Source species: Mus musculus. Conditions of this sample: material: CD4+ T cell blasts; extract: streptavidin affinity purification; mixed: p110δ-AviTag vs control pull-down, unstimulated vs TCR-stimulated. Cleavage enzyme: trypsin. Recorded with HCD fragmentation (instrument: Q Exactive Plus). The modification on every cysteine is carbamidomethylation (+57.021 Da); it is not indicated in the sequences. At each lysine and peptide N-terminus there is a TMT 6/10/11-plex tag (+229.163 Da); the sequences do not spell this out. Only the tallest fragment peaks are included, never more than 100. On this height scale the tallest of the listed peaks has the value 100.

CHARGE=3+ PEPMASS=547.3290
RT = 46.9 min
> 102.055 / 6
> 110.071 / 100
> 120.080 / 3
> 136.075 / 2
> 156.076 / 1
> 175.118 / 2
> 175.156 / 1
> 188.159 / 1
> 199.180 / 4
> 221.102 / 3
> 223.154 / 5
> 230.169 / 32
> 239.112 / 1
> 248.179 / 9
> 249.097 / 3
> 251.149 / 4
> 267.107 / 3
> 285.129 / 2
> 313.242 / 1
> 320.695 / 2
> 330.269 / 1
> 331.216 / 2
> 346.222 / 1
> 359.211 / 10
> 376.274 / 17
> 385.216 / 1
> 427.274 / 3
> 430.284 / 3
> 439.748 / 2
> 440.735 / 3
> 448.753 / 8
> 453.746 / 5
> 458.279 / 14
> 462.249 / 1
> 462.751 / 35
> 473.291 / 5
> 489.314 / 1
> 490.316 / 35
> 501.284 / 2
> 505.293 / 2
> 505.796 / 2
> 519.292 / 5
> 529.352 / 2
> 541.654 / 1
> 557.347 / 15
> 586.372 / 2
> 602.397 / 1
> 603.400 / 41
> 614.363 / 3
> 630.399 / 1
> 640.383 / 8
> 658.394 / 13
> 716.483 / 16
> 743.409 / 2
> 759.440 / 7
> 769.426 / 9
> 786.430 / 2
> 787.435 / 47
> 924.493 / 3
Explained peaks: 110.07 [imm(H)], 787.44 [b5], 603.40 [y3], 462.75 [b6^2+], 490.32 [y2], 230.17 [whole tag], 376.27 [y1], 716.48 [y4], 557.35 [b3], 458.28 [b2], 658.39 [b4], 359.21 [b1], 769.43 [b5-H2O], 640.38 [b4-H2O], 759.44 [a5], 102.06 [imm(E)], 453.75 [b6-H2O^2+], 473.29 [y2-NH3], 223.15 [int. HL-CO], 519.29 [b7^2+], 251.15 [int. HL], 267.11 [int. EH], 924.49 [b6], 430.28 [a2], 249.10 [int. EH-H2O], 427.27 [y5^2+], 529.35 [a3], 331.22 [a1], 586.37 [y3-NH3], 630.40 [a4], 239.11 [int. EH-CO], 541.65 [prec-NH3^3+]
Possible sequences:
* EVVTEHLINK, almost certain
PTMs: only the fixed ones
Monoisotopic mass: 1638.9711 Da
Mass error: -3.6 ppm
Matched intensity: 88%
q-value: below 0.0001
Neutral mass: 1638.965 Da
Residues whose order the peaks leave open: none